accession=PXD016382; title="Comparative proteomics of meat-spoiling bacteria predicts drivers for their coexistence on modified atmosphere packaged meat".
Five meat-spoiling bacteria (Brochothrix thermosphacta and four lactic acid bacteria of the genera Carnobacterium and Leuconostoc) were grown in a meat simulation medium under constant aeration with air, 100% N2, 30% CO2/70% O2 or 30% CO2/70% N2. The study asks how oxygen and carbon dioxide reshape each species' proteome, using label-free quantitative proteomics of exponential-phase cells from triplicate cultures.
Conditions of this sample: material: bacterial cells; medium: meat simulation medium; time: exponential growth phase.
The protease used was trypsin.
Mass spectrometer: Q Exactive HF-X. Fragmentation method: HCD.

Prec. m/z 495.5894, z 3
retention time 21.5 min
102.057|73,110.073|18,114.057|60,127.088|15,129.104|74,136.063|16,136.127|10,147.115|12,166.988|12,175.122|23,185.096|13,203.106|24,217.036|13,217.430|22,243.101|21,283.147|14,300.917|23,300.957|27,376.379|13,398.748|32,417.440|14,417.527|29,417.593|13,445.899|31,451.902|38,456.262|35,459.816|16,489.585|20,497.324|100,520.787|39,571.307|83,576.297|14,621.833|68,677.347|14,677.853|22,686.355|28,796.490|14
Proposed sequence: (ac)-AETTEDGNKPPKR (prob. 99%)
PTMs: acetylation on the N-terminus
Monoisotopic mass: 1483.7267 Da
Error: +13.2 ppm
Bond coverage: 8 of 12
Observed mass: 1483.746 Da
Peak assignments:
102.057|73 immonium E,110.073|18 none,114.057|60 b1,127.088|15 none,129.104|74 none,136.063|16 none,136.127|10 none,147.115|12 none,166.988|12 none,175.122|23 y1,185.096|13 internal-TT-H2O,203.106|24 internal-TT,217.036|13 none,217.430|22 none,243.101|21 b2,283.147|14 none,300.917|23 none,300.957|27 none,376.379|13 none,398.748|32 y7^2,417.440|14 none,417.527|29 none,417.593|13 none,445.899|31 none,451.902|38 none,456.262|35 y8^2,459.816|16 none,489.585|20 precursor-H2O^3,497.324|100 y4,520.787|39 y9^2,571.307|83 y10^2,576.297|14 none,621.833|68 y11^2,677.347|14 y12-H2O^2,677.853|22 y12-NH3^2,686.355|28 y12^2,796.490|14 y7